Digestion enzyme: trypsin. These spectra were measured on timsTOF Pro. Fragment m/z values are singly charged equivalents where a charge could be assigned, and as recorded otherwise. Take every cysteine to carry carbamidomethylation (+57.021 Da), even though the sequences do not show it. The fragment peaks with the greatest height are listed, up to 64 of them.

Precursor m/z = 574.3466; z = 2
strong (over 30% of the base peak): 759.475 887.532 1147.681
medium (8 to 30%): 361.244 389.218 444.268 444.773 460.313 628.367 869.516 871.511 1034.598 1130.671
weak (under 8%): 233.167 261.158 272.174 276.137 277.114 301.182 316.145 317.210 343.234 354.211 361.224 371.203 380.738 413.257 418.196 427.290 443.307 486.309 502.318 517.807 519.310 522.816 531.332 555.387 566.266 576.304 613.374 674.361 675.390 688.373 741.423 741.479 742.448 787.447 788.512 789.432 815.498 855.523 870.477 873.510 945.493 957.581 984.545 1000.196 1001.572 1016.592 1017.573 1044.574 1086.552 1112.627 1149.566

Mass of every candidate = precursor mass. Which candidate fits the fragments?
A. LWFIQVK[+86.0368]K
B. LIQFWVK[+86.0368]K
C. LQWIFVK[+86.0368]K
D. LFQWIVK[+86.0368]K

Choose D, LFQWIVK[+86.0368]K. The b and y ion matches total 7 for A, 7 for B, 7 for C and 12 for D.

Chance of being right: 0.90
Explained peaks: 233.167 is a2, 261.158 is b2, 343.234 is y2-H2O, 361.224 is a3, 361.244 is y2, 371.203 is b3-H2O, 389.218 is b3, 427.290 is int. IVK[+86.0368], 444.268 is y6^2, 460.313 is y3, 517.807 is y7^2, 555.387 is y4-H2O, 688.373 is b5, 742.448 is y5-NH3, 759.475 is y5, 787.447 is b6, 887.532 is y6, 984.545 is b7-NH3, 1001.572 is b7, 1017.573 is y7-NH3, 1034.598 is y7, 1147.681 is p